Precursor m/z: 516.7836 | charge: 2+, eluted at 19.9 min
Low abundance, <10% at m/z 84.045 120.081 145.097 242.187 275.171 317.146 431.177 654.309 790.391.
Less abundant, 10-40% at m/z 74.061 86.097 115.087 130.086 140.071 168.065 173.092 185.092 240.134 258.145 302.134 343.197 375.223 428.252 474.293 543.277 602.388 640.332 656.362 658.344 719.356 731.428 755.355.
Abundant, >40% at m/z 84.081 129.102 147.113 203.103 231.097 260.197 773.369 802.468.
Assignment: TEAEKVDIK [very strong]
Formula: C44H77N11O17 | Calculated monoisotopic mass: 1031.5499 Da | Mass error: +2.7 ppm | Share of listed intensity explained: 82% | Bond coverage: 7 of 8 | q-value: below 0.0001 | Source protein: Uncharacterized protein (FUT82_16470, A0A0B7GZE9) | Order not shown by the fragments: T1-E2
Explained peaks: y1 = 147.113, y2 = 260.197, y3 = 375.223, y4 = 474.293, y5 = 602.388, y6 = 731.428, y7 = 802.468, b2 = 231.097, b3 = 302.134, b4 = 431.177, b6 = 658.344, b7 = 773.369, y1-H2O = 129.102, y1-NH3 = 130.086, y2-H2O = 242.187, b6-H2O = 640.332, b7-H2O = 755.355, a1 = 74.061, a2 = 203.103, int. EK-H2O = 240.134, int. EK = 258.145, int. KVD = 343.197, int. AEKV = 428.252, E-H2O immonium = 84.045, K-NH3 immonium = 84.081, L/I immonium = 86.097

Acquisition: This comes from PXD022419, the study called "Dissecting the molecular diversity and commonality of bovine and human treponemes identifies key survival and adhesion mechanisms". Recorded for this sample: organism: Treponema phagedenis; material: cell pellet. The proteins were cleaved with trypsin. Instrument: Q Exactive.